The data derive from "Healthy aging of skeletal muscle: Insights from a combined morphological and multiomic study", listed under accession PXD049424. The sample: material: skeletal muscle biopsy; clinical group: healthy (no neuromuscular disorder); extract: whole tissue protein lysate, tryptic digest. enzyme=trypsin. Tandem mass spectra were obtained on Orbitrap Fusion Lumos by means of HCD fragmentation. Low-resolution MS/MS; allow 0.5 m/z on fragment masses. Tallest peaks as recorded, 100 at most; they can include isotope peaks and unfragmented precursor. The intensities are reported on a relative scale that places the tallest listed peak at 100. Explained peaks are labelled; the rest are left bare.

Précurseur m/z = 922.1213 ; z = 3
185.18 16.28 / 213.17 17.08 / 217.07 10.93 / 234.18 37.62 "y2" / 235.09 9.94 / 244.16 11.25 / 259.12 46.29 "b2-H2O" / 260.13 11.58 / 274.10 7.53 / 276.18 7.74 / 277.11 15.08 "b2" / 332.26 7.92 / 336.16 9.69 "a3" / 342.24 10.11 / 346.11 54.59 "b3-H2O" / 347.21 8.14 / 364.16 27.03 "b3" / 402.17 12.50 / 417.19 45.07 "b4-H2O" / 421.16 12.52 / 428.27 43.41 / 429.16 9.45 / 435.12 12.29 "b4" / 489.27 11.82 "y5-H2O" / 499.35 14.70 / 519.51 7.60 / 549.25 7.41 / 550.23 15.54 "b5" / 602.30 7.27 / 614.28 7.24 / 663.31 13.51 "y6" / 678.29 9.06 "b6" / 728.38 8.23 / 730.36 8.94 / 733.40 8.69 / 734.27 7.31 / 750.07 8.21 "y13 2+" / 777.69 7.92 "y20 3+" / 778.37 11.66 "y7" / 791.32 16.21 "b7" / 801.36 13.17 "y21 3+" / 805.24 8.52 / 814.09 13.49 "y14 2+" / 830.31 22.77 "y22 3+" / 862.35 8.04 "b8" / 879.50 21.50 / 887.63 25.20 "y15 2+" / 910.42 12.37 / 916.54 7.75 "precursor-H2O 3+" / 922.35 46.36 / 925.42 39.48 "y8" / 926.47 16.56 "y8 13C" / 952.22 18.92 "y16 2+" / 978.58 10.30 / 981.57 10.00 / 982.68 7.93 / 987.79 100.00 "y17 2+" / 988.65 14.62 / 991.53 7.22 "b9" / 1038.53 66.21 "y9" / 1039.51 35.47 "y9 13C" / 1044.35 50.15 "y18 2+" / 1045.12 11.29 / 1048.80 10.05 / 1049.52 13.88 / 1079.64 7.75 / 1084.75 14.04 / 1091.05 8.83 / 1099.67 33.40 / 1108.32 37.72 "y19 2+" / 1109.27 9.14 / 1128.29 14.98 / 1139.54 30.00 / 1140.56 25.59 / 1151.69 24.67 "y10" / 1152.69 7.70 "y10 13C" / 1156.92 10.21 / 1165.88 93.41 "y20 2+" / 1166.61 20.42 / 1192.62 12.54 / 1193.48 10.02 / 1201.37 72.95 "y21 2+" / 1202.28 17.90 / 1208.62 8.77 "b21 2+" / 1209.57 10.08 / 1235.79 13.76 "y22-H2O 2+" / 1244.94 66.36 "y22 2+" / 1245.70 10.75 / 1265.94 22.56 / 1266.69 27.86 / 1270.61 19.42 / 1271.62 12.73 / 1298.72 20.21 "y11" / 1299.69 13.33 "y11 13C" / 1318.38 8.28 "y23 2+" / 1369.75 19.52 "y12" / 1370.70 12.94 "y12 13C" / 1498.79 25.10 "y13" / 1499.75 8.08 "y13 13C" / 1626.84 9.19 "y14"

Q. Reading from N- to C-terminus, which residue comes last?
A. The residue is lysine (K).

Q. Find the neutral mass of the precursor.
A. Evaluating 3 × (m/z − 1.00728) gives 2763.342 Da.

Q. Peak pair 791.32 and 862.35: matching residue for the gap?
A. The difference is 71.03, which corresponds to alanine (A), residue mass 71.04.

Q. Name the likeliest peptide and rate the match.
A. [Acetyl]-SFSADQIAEFKEAFLLFDRTGDSK (confidence 99%)

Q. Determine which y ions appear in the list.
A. y2, y6, y7, y8, y9, y10, y11, y12, y13, y14, y15, y16, y17, y18, y19, y20, y21, y22 and y23.

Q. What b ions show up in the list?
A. b2, b3, b4, b5, b6, b7, b8, b9 and b21.

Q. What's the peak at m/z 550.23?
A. m/z 550.23 is assigned as b5, that is, the first 5 residues (SFSAD), charge 1+.